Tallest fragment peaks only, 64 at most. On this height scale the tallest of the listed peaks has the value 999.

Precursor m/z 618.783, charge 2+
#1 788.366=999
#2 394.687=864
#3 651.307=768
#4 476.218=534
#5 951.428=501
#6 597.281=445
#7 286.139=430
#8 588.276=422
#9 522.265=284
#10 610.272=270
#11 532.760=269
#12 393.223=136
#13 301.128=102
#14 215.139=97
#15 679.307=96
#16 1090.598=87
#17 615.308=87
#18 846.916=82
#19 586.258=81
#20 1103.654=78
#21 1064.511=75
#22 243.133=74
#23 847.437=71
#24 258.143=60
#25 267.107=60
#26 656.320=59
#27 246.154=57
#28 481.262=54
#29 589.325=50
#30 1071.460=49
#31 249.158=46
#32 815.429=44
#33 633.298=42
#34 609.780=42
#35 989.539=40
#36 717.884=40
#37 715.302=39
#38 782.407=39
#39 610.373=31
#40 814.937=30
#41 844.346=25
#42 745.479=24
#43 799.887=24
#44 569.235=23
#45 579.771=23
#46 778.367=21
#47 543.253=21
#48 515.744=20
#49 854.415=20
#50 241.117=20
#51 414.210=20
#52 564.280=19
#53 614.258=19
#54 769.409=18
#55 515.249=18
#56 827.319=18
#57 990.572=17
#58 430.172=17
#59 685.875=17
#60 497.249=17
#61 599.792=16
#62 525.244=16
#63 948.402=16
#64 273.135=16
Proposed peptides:
  [+43.0058]-ELYHEEFAR [0.99]
Modifications: carbamylation on the N-terminus
Calculated monoisotopic mass: 1235.5571 Da
Protein: Scinderin (SCIN, Q9Y6U3)
Measured neutral mass: 1235.551 Da
Marked peaks: {"y2": 246.15, "y3": 393.22, "y4": 522.27, "y5": 651.31, "y6": 788.37, "y6^2": 394.69, "y7": 951.43, "y7^2": 476.22, "y8": 1064.51, "y8^2": 532.76, "b2": 286.14, "b4": 586.26, "b5": 715.30, "b6": 844.35, "y5-H2O": 633.30, "a2": 258.14, "precursor-H2O^2": 609.78, "precursor-NH3^2": 610.27, "internal HE": 267.11, "internal YH-CO": 273.14, "internal YH": 301.13, "internal LYH": 414.21, "internal YHE": 430.17, "internal LYHE": 543.25}

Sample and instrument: Taxon: Homo sapiens. Sample details: strain: BT-474; material: cultured breast cancer cells; extract: full proteome, hydrophilic strong anion exchange fractionation; fraction: 21. For digestion, trypsin was used. MS/MS fragmentation: HCD.